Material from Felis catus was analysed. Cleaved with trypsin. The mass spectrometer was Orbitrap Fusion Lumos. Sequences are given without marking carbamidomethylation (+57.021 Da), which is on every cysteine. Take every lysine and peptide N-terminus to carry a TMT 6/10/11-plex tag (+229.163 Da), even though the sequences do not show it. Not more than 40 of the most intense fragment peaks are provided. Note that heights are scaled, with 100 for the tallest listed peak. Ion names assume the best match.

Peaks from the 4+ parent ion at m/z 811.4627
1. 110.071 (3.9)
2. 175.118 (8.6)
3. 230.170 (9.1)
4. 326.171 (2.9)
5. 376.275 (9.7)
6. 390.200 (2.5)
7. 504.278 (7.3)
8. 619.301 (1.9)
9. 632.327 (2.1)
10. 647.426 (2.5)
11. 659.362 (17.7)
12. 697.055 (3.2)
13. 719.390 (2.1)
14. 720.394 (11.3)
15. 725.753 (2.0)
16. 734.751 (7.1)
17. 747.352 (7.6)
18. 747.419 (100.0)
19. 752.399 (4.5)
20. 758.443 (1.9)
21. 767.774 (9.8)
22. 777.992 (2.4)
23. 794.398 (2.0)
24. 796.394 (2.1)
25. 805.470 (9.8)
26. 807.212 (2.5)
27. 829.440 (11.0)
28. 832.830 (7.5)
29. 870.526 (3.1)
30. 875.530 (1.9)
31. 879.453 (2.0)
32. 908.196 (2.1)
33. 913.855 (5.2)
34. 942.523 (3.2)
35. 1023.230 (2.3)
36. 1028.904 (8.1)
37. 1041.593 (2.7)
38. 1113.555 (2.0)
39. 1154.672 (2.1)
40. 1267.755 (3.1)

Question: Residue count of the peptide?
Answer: Number of residues: 22.

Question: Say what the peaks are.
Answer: y1 +R = 175.118, y4 +LTD = 504.278, y5 +D = 619.301, y7 +PL = 829.440, y8 +L = 942.523, y9 +V = 1041.593, y10 +L = 1154.672, y11 +I = 1267.755, y13++ +KD = 870.526, y18+++ = 832.830, b1 +C = 390.200, b3 +LE = 632.327, b4 +N[+0.9840] = 747.352, b9++ = 752.399, b11+++ +KD = 659.362, b12+++ +I = 697.055, b13+++ +L = 734.751, b14+++ +V = 767.774, b15+++ +L = 805.470, b18+++ +PLD = 913.855, precursor-NH3++++ = 807.212, int(PLD) = 326.171, tag ion = 230.170

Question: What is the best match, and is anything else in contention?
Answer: CLEN[+0.9840]GNLKDKDILVLPLDLTDR
Reliability: almost certain

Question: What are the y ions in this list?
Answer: y1, y4, y5, y7, y8, y9, y10, y11, y13 and y18.

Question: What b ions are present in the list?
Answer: b1, b3, b4, b9, b11, b12, b13, b14, b15 and b18.